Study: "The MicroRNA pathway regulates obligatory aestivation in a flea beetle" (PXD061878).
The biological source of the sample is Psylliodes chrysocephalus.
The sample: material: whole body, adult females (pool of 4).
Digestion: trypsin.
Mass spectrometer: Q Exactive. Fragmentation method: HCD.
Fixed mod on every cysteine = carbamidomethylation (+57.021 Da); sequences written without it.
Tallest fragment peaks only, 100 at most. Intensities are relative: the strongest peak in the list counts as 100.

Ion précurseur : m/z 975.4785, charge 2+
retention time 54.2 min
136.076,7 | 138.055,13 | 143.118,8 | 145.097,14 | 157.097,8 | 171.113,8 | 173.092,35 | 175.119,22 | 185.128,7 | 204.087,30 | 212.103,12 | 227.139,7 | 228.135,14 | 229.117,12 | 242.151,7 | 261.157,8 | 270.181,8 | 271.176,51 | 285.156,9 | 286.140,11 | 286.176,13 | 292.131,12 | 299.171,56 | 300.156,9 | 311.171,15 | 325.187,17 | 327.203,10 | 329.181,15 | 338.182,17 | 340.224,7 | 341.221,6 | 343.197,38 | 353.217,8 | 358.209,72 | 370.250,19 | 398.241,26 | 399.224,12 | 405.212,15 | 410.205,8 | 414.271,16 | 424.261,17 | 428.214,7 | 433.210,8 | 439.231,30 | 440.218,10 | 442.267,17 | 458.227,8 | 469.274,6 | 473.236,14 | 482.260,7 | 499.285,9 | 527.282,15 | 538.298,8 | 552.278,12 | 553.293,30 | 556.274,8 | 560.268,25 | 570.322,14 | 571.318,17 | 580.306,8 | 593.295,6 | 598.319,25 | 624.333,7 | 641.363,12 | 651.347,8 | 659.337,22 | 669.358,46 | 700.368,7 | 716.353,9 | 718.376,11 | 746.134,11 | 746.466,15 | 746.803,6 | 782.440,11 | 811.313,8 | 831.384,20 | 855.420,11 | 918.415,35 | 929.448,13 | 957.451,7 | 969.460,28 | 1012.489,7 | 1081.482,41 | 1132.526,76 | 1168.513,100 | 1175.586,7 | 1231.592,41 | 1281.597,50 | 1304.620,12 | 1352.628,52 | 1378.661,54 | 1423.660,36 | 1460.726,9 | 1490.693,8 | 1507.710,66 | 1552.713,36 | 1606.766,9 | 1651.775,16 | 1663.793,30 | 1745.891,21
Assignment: AGGIVEAAISYSGDVSDPNK (confident)
Calculated monoisotopic mass: 1948.9378 Da | Mass error: +2.4 ppm | Backbone bonds with an ion: 14 of 19 | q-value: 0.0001 | Organism: Psylliodes chrysocephalus | Neutral mass: 1948.942 Da | Residues the ladder does not order: A1-I4, G13-D14, N19-K20
Explained peaks: 136.076 Imm-Y, 228.135 internal-GGI, 261.157 y2, 270.181 internal-GIV, 271.176 a4, 299.171 b4, 300.156 internal-VEA, 327.203 internal-GGIV, 343.197 internal-AAIS, 358.209 y3, 398.241 b5, 399.224 internal-GIVE, 473.236 y4, 499.285 a6, 527.282 b6, 560.268 y5, 570.322 a7, 580.306 b7-H2O, 598.319 b7, 641.363 a8, 651.347 b8-H2O, 659.337 y6, 669.358 b8, 782.440 b9, 831.384 y8, 918.415 y9, 1081.482 y10, 1168.513 y11, 1281.597 y12, 1352.628 y13, 1423.660 y14, 1552.713 y15, 1651.775 y16